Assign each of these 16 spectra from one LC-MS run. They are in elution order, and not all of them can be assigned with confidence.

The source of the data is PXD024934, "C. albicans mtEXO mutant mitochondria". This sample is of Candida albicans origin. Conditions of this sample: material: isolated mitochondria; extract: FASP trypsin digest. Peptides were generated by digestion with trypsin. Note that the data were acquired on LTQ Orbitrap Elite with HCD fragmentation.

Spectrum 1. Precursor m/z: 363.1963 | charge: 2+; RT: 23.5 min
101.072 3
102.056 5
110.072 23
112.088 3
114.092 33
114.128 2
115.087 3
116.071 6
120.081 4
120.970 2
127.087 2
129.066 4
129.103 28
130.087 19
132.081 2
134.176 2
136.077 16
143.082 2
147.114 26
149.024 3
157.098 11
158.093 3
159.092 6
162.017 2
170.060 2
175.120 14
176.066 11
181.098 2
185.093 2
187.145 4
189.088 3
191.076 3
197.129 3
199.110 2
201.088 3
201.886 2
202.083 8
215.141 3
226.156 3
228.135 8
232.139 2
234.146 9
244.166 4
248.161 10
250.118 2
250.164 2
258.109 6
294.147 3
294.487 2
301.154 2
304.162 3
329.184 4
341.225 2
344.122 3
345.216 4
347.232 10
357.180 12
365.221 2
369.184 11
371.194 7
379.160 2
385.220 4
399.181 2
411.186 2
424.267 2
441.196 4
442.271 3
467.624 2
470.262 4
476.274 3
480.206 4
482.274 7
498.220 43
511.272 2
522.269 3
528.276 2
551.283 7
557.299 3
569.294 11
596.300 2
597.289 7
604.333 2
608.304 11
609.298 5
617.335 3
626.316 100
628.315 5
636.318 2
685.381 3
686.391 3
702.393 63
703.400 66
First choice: VGAELSK with a sodium ion in place of a proton (+21.982 Da) (unlocalised)
How sure: very likely, 90%
Peak labels: 147.114 y1; 234.146 y2; 347.232 y3; 569.294 y5; 626.316 y6; 157.098 b2; 228.135 b3; 379.160 b4; 130.087 y1-NH3; 551.283 y5-H2O; 608.304 y6-H2O; 129.103 a2

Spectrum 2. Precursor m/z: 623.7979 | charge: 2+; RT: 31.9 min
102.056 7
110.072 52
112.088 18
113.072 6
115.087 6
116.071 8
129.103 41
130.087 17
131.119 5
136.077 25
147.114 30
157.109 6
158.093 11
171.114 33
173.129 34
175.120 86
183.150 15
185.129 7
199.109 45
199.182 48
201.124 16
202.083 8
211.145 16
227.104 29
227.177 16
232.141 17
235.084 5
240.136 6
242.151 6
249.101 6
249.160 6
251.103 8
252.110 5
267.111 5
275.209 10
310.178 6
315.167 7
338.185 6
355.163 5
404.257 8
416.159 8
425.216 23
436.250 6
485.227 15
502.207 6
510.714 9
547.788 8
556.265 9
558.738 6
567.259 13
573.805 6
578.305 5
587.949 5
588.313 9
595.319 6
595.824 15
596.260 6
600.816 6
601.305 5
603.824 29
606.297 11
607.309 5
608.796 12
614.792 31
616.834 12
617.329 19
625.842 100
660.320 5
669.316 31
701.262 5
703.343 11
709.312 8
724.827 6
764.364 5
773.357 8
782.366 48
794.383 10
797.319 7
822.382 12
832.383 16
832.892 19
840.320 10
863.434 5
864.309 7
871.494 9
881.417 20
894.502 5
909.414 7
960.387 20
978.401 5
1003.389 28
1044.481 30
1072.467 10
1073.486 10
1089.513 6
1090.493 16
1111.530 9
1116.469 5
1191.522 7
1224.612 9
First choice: IIYGHSESYR, carrying a sodium ion in place of a proton (+21.982 Da) at an undetermined site
How sure: very likely, 90%
Peak labels: 175.120 y1; 338.185 y2; 425.216 y3; 510.714 y8²⁺; 567.259 y9²⁺; 227.177 b2; 822.382 b7; 909.414 b8; 157.109 y1-H2O; 158.093 y1-NH3; 1003.389 y8-NH3; 1116.469 y9-NH3; 558.738 y9-NH3²⁺; 199.182 a2; 794.383 a7; 881.417 a8; 614.792 p-H2O²⁺; 110.072 imm. H; 112.088 imm. R-NH3; 136.077 imm. Y

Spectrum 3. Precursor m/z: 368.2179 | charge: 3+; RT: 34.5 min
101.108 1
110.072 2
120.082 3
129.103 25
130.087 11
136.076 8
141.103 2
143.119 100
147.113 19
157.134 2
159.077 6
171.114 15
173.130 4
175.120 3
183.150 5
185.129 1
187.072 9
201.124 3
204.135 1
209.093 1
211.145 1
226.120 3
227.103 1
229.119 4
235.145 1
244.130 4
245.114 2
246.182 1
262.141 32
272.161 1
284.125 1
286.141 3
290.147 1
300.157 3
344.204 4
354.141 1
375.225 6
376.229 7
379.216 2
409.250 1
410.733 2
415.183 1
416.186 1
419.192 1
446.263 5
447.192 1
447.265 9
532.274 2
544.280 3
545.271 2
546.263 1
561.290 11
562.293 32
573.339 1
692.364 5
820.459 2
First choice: APLKGPEYVK via the M+1 peak
How sure: very likely, 85%
Peak labels: 147.113 y1; 246.182 y2; 409.250 y3; 692.364 y6; 820.459 y7; 410.733 y7²⁺; 344.204 y9³⁺; 129.103 y1-H2O; 130.087 y1-NH3; 141.103 a2; 101.108 imm. K; 136.076 imm. Y

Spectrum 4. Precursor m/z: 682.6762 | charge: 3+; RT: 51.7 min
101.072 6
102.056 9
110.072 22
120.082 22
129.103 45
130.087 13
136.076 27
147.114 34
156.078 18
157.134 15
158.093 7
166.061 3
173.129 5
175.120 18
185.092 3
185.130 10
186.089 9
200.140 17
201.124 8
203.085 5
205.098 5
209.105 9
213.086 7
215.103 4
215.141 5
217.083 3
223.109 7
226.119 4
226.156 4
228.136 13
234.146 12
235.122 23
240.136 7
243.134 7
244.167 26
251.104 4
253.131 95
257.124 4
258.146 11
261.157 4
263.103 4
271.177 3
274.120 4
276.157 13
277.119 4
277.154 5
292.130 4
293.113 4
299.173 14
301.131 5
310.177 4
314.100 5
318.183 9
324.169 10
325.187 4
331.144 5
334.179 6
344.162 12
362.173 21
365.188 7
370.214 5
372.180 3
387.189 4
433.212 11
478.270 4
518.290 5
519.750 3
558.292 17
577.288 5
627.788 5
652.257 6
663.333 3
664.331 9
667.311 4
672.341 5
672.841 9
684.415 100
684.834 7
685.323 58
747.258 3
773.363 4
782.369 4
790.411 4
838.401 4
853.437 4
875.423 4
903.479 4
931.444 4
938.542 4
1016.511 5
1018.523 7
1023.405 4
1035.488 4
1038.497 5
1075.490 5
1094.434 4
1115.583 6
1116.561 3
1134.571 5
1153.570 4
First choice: LANALEETKENNAEIEEK via the M+1 peak
How sure: near certain, 99%
Peak labels: 147.114 y1; 276.157 y2; 518.290 y4; 324.169 y5²⁺; 1075.490 y9; 838.401 y14²⁺; 185.130 b2; 299.173 b3; 370.214 b4; 664.331 b12²⁺; 129.103 y1-H2O; 130.087 y1-NH3; 258.146 y2-H2O; 387.189 y3-H2O; 773.363 y13-NH3²⁺; 157.134 a2; 271.177 a3; 102.056 imm. E

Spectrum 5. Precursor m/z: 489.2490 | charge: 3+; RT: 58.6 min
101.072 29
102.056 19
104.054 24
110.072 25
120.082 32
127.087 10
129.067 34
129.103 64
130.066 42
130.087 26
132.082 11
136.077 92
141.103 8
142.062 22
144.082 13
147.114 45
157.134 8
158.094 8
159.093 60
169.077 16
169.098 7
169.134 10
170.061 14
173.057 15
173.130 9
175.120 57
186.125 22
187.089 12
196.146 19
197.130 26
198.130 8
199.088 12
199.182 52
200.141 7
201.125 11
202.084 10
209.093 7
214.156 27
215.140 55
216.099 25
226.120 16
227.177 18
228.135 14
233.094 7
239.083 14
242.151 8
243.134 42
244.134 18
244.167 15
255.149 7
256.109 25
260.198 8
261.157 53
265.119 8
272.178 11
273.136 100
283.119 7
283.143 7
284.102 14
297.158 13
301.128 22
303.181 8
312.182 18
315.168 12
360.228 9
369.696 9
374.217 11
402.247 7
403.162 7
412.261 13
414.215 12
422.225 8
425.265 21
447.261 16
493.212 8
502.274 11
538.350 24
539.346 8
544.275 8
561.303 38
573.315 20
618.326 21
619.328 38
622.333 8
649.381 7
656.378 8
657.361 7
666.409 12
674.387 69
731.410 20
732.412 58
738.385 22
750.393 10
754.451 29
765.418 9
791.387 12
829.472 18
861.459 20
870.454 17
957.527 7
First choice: TNYEQYQLIHR via the M+1 peak
How sure: near certain, 99%
Peak labels: 175.120 y1; 312.182 y2; 425.265 y3; 538.350 y4; 666.409 y5; 829.472 y6; 957.527 y7; 216.099 b2; 158.094 y1-NH3; 649.381 y5-NH3; 101.072 imm. Q; 102.056 imm. E; 110.072 imm. H; 136.077 imm. Y

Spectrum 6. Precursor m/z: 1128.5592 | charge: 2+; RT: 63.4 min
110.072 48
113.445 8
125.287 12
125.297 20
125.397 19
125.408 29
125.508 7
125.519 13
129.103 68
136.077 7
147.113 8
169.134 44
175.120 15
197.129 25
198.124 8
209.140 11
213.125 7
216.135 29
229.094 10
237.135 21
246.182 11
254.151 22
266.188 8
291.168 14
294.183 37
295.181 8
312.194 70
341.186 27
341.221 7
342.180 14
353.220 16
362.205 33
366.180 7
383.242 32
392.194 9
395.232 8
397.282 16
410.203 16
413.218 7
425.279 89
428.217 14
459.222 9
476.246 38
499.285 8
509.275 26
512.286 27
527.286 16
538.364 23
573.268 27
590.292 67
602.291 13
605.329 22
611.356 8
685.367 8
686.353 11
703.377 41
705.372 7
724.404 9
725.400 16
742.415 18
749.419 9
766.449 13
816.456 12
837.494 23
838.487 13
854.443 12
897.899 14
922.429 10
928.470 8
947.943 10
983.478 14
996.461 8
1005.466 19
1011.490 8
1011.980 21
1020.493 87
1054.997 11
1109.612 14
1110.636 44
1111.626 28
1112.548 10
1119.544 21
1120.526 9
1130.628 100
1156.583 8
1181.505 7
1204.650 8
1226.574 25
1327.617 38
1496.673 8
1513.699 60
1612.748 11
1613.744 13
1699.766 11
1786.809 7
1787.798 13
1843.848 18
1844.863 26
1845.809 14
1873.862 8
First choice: SKPVGSSVWTNEEENVEHVK via the M+1 peak
How sure: near certain, 99%
Peak labels: 147.113 y1; 246.182 y2; 383.242 y3; 512.286 y4; 611.356 y5; 725.400 y6; 854.443 y7; 983.478 y8; 1226.574 y10; 1327.617 y11; 1513.699 y12; 1612.748 y13; 1699.766 y14; 1786.809 y15; 1843.848 y16; 922.429 y16²⁺; 1020.493 y18²⁺; 216.135 b2; 742.415 b8; 1005.466 b18²⁺; 1054.997 b19²⁺; 129.103 y1-H2O; 1496.673 y12-NH3; 1011.490 y18-H2O²⁺; 1011.980 y18-NH3²⁺; 198.124 b2-H2O; 295.181 b3-H2O; 395.232 b4-NH3; 724.404 b8-H2O; 996.461 b18-H2O²⁺; 1119.544 p-NH3²⁺; 254.151 internal PVG; 341.186 internal PVGS; 366.180 internal VEH; 428.217 internal PVGSS; 527.286 internal PVGSSV; 110.072 imm. H; 1613.744 y13 isotope; 1787.798 y15 isotope; 1844.863 y16 isotope

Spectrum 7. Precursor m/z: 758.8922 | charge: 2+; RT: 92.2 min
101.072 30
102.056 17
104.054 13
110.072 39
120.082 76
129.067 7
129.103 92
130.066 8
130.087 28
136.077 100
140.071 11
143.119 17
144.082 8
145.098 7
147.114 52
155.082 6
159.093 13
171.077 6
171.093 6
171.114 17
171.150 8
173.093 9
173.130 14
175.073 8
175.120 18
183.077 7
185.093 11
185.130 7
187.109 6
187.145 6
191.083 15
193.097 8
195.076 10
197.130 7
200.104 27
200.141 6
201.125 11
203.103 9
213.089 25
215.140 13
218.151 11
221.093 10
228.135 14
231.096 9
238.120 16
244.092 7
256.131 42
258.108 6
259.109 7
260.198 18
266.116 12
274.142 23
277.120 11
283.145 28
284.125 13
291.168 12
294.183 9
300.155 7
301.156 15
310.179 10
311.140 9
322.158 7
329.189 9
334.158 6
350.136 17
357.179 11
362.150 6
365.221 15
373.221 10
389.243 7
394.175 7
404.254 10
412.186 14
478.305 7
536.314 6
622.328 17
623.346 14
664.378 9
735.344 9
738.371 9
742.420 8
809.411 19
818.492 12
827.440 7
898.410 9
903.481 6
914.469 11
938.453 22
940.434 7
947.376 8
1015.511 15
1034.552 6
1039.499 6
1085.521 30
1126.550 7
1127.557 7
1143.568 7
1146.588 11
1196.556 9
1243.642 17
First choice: SSVVQTSYGEIFAK via the M+1 peak
How sure: near certain, 99%
Peak labels: 147.114 y1; 218.151 y2; 365.221 y3; 478.305 y4; 827.440 y7; 914.469 y8; 1015.511 y9; 1143.568 y10; 175.073 b2; 274.142 b3; 129.103 y1-H2O; 130.087 y1-NH3; 200.141 y2-H2O; 201.125 y2-NH3; 1126.550 y10-NH3; 256.131 b3-H2O; 300.155 internal GEI; 350.136 internal YGE; 101.072 imm. Q; 102.056 imm. E; 120.082 imm. F; 136.077 imm. Y; 1127.557 y10-NH3 isotope

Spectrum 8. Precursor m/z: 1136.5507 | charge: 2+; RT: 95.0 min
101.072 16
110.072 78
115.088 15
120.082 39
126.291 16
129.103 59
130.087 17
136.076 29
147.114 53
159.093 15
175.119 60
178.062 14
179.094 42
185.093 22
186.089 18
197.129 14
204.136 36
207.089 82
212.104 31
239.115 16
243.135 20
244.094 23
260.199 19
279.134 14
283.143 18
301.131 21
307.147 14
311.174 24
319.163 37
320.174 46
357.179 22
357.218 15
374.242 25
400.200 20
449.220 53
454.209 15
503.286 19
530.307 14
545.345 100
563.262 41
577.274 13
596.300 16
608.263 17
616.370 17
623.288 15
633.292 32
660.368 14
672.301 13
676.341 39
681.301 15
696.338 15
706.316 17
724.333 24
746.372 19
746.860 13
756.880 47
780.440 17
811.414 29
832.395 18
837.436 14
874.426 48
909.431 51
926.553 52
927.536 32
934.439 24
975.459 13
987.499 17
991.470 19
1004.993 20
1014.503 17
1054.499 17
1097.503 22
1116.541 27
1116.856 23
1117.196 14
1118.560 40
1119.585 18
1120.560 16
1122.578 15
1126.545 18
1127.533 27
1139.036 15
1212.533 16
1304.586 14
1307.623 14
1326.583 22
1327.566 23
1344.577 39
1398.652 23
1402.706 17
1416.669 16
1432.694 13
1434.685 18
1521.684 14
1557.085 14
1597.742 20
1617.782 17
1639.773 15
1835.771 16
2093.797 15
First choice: ELGADHTLDYNDPN[+0.9840]VIENLK via the M+1 peak
How sure: likely, 75%
Alternative assignments: ELGADHTLDYNDPNVIENLK via the M+2 peak, long shot, 10%
Peak labels for the first candidate: 147.114 y1; 260.199 y2; 374.242 y3; 503.286 y4; 616.370 y5; 1434.685 y12; 243.135 b2; 623.288 b6; 724.333 b7; 1344.577 b12; 129.103 y1-H2O; 130.087 y1-NH3; 357.218 y3-NH3; 1416.669 y12-H2O; 706.316 b7-H2O; 934.439 b9-H2O; 1097.503 b10-H2O; 1212.533 b11-NH3; 696.338 a7; 1127.533 p-NH3²⁺; 244.094 internal GAD; 357.179 internal IEN; 110.072 imm. H; 136.076 imm. Y

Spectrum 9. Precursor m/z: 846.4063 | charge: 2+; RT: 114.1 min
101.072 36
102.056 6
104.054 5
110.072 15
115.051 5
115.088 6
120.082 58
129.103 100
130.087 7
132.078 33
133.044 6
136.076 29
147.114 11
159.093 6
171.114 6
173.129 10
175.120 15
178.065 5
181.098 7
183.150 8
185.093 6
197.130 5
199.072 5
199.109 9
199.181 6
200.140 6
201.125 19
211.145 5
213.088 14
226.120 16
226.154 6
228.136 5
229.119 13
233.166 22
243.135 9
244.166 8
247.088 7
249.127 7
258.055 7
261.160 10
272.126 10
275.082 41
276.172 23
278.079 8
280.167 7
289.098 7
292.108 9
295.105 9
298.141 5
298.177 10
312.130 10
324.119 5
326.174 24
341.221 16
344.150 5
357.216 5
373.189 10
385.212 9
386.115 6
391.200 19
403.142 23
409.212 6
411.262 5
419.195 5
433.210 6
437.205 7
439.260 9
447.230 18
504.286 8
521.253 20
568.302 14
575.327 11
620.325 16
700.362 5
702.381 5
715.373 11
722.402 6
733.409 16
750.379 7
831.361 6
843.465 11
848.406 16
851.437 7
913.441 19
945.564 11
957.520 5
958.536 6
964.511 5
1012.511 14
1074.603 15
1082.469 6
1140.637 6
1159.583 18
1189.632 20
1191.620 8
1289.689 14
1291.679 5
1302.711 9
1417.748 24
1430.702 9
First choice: NC[+57.0215]QPDLIEFKPTVM
How sure: very likely, 90%
Peak labels: 249.127 y2; 447.230 y4; 575.327 y5; 722.402 y6; 851.437 y7; 1289.689 y11; 1417.748 y12; 275.082 b2; 403.142 b3; 258.055 b2-NH3; 386.115 b3-NH3; 247.088 a2; 101.072 imm. Q; 102.056 imm. E; 104.054 imm. M; 120.082 imm. F; 133.044 imm. C(cam)

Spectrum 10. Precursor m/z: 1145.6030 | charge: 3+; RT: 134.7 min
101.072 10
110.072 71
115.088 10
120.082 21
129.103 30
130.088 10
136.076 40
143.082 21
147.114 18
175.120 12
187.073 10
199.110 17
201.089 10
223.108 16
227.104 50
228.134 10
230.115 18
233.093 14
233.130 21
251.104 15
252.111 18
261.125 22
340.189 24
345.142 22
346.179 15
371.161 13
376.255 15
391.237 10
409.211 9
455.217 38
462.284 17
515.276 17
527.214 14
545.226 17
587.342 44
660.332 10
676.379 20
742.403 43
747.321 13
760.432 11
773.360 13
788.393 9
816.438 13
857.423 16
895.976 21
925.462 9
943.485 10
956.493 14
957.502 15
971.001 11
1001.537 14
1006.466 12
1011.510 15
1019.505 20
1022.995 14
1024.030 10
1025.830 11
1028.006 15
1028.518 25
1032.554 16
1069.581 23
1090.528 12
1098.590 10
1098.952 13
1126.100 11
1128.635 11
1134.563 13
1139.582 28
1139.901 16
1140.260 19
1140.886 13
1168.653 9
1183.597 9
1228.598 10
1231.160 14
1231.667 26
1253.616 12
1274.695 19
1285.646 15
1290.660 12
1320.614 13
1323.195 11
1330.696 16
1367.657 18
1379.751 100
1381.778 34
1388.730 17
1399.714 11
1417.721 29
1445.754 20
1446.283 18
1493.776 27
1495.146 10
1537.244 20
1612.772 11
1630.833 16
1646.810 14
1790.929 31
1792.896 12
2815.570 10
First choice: AASDAELNNSPIHLLTGVHNPNVLVDQVGPWR via the M+1 peak
How sure: near certain, 98%
Peak labels: 175.120 y1; 515.276 y4; 742.403 y6; 857.423 y7; 956.493 y8; 1069.581 y9; 1168.653 y10; 1379.751 y12; 1493.776 y13; 1630.833 y14; 1126.100 y20²⁺; 1231.160 y22²⁺; 1274.695 y23²⁺; 1388.730 y25²⁺; 143.082 b2; 230.115 b3; 345.142 b4; 545.226 b6; 1320.614 b13; 971.001 b19²⁺; 1028.006 b20²⁺; 1323.195 y24-NH3²⁺; 527.214 b6-H2O; 1019.505 b20-NH3²⁺; 115.088 a2; 1139.582 p-NH3³⁺; 101.072 imm. Q; 110.072 imm. H; 957.502 y8 isotope; 1231.667 y22²⁺ isotope

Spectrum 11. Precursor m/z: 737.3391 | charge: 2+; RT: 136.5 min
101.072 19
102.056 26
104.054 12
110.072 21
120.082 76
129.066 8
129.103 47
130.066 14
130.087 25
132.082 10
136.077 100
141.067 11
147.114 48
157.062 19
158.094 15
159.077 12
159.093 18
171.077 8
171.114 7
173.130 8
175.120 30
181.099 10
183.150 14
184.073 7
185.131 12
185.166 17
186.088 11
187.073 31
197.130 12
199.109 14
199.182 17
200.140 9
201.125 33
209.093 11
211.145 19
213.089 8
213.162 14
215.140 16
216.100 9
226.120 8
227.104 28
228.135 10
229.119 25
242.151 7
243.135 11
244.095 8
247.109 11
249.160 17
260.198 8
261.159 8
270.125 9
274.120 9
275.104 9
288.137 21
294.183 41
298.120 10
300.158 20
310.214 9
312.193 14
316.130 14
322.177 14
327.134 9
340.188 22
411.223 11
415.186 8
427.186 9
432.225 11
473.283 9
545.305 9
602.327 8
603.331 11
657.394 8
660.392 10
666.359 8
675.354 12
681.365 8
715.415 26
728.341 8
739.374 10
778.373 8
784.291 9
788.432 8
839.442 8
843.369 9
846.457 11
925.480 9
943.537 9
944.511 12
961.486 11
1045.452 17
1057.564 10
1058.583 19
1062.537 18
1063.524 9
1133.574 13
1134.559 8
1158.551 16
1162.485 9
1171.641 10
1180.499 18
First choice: EWLTTPWEDFK plus a sodium ion in place of a proton (+21.982 Da), site not determined
How sure: very likely, 90%
Peak labels: 147.114 y1; 294.183 y2; 843.369 y6; 1158.551 y9; 316.130 b2; 1180.499 b9; 129.103 y1-H2O; 130.087 y1-NH3; 298.120 b2-H2O; 1162.485 b9-H2O; 102.056 a1; 288.137 a2; 728.341 p-H2O²⁺; 300.158 internal TTP; 120.082 imm. F; 159.093 imm. W

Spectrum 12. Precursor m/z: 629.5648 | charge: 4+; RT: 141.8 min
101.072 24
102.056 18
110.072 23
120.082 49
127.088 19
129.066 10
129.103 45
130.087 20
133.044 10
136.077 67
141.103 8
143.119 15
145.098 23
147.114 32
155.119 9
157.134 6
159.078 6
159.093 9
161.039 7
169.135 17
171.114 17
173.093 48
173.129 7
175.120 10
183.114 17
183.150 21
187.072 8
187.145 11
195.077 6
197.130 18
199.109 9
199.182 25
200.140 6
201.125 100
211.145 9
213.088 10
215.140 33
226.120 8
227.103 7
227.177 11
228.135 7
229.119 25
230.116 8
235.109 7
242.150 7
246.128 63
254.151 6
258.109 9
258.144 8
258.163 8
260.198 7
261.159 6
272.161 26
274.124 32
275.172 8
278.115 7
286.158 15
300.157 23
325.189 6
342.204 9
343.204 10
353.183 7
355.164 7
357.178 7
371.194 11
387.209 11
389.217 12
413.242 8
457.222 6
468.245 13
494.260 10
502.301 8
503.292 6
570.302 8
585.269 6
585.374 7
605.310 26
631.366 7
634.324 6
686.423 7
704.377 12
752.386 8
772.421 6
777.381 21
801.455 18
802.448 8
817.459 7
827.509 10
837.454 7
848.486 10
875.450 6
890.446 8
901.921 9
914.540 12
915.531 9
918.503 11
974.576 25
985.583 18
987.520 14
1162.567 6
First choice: DIQEILDDSYLHTSHLMDLQK via the M+1 peak
How sure: very likely, 90%
Peak labels: 147.114 y1; 275.172 y2; 503.292 y4; 634.324 y5; 605.310 y10²⁺; 901.921 y15²⁺; 229.119 b2; 357.178 b3; 129.103 y1-H2O; 130.087 y1-NH3; 258.144 y2-NH3; 201.125 a2; 342.204 internal ILD; 353.183 internal IQE-H2O; 371.194 internal IQE; 101.072 imm. Q; 102.056 imm. E; 110.072 imm. H; 136.077 imm. Y

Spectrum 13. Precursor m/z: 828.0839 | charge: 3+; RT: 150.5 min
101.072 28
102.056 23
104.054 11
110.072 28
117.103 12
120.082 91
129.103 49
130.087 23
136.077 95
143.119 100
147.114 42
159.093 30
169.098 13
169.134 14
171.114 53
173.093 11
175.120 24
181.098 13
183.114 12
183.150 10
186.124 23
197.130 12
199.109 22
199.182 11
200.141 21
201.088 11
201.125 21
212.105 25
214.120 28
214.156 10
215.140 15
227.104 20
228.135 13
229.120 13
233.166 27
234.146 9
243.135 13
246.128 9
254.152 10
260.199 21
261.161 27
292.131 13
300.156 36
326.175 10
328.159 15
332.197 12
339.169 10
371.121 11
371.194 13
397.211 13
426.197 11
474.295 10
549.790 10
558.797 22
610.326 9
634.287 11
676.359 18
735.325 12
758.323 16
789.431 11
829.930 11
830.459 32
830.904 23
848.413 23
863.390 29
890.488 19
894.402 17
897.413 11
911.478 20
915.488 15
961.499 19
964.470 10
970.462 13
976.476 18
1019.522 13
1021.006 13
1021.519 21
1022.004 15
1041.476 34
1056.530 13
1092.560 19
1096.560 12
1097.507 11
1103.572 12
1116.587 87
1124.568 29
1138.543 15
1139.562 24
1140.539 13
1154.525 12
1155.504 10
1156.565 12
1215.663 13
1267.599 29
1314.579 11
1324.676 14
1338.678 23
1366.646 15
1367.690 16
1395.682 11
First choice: GIEAAGGVADIYQVPETLSDDVLK and a sodium ion in place of a proton (+21.982 Da), position not fixed by the fragments
How sure: very likely, 90%
Peak labels: 147.114 y1; 260.199 y2; 474.295 y4; 676.359 y6; 789.431 y7; 890.488 y8; 1019.522 y9; 1116.587 y10; 558.797 y10²⁺; 1215.663 y11; 1021.006 y19²⁺; 1056.530 y20²⁺; 1156.565 y22²⁺; 171.114 b2; 300.156 b3; 371.194 b4; 863.390 b10; 976.476 b11; 1267.599 b13; 1366.646 b14; 129.103 y1-H2O; 130.087 y1-NH3; 549.790 y10-H2O²⁺; 143.119 a2; 1338.678 a14; 214.120 internal GGV; 228.135 internal GVA; 326.175 internal VPE; 101.072 imm. Q; 102.056 imm. E; 136.077 imm. Y

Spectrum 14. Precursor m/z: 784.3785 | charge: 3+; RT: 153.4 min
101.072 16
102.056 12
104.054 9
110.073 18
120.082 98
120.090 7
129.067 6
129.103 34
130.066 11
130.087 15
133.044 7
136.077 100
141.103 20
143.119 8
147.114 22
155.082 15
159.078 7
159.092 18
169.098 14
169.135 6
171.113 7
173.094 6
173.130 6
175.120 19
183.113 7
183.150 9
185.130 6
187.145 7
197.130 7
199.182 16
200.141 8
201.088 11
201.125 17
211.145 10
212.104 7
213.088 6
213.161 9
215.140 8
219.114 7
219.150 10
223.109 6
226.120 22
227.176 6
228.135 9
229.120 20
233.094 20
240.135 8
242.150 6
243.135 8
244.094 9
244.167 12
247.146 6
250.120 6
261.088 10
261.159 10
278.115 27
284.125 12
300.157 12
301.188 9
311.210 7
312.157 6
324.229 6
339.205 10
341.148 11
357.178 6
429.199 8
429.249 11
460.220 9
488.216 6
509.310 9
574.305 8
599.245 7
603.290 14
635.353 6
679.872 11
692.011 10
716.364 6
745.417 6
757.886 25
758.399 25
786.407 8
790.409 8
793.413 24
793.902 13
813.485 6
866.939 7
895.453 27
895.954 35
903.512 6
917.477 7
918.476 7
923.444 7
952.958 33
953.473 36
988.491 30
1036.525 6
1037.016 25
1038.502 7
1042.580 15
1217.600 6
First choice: YNPADGFAPILEIMEDRNER via the M+1 peak
How sure: very likely, 90%
Peak labels: 175.120 y1; 574.305 y4; 757.886 y12²⁺; 793.413 y13²⁺; 866.939 y14²⁺; 895.453 y15²⁺; 952.958 y16²⁺; 988.491 y17²⁺; 1037.016 y18²⁺; 278.115 b2; 261.088 b2-NH3; 250.120 a2; 244.094 internal ADG; 284.125 internal PAD; 324.229 internal PIL; 341.148 internal PADG; 429.249 internal FAPI; 488.216 internal PADGF; 102.056 imm. E; 104.054 imm. M; 120.082 imm. F; 136.077 imm. Y; 895.954 y15²⁺ isotope

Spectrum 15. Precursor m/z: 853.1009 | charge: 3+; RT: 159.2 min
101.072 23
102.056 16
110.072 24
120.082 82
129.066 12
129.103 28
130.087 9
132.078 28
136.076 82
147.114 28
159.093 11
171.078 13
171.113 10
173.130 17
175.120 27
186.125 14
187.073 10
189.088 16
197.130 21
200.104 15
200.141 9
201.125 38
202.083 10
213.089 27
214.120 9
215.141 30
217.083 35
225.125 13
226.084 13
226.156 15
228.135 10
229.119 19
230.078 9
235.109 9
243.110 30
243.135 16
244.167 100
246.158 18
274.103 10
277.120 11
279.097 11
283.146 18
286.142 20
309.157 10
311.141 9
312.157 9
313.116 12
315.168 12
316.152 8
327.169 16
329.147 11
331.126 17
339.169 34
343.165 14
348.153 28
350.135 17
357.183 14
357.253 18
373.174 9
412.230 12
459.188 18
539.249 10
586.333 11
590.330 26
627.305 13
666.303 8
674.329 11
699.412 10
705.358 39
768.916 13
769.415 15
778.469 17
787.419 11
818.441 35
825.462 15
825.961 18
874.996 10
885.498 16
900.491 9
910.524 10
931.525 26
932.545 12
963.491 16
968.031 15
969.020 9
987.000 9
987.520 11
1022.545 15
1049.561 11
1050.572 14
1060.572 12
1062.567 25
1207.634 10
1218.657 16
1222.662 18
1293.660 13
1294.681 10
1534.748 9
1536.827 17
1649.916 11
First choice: TDNQYDAVISNLSLHWINDLPK via the M+1 peak
How sure: near certain, 99%
Peak labels: 147.114 y1; 244.167 y2; 357.253 y3; 586.333 y5; 699.412 y6; 885.498 y7; 1022.545 y8; 1222.662 y10; 1536.827 y13; 768.916 y13²⁺; 1649.916 y14; 825.462 y14²⁺; 874.996 y15²⁺; 910.524 y16²⁺; 968.031 y17²⁺; 1049.561 y18²⁺; 217.083 b2; 331.126 b3; 459.188 b4; 1534.748 b14; 129.103 y1-H2O; 130.087 y1-NH3; 226.156 y2-H2O; 228.135 y4-NH3²⁺; 313.116 b3-H2O; 189.088 a2; 286.142 internal DAV; 315.168 internal ISN; 343.165 internal IND; 350.135 internal YDA; 101.072 imm. Q; 110.072 imm. H; 136.076 imm. Y; 159.093 imm. W; 769.415 y13²⁺ isotope; 825.961 y14²⁺ isotope

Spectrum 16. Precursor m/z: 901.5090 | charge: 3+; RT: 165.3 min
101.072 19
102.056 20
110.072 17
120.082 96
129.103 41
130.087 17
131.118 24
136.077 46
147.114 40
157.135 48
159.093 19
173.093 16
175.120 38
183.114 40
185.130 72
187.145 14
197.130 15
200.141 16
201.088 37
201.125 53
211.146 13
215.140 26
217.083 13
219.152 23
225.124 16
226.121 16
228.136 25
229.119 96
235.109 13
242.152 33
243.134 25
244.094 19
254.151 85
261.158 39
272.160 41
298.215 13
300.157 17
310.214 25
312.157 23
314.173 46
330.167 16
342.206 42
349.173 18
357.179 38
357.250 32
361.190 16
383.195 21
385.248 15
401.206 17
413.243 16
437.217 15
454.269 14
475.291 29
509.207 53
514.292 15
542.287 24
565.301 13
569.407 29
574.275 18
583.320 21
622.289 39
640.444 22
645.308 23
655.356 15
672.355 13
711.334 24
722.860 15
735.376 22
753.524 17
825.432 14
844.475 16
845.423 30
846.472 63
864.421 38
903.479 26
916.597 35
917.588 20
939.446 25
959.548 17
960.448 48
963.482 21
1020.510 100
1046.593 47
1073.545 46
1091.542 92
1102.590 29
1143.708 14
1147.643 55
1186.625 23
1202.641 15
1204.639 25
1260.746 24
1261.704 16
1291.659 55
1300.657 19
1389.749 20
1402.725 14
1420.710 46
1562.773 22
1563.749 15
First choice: IALAENDKQFENALNIYLAPVLLK via the M+2 peak
How sure: very likely, 85%
Peak labels: 147.114 y1; 187.145 y3²⁺; 569.407 y5; 640.444 y6; 753.524 y7; 916.597 y8; 1143.708 y10; 185.130 b2; 298.215 b3; 722.860 b13²⁺; 129.103 y1-H2O; 130.087 y1-NH3; 157.135 a2; 101.072 imm. Q; 102.056 imm. E; 120.082 imm. F; 136.077 imm. Y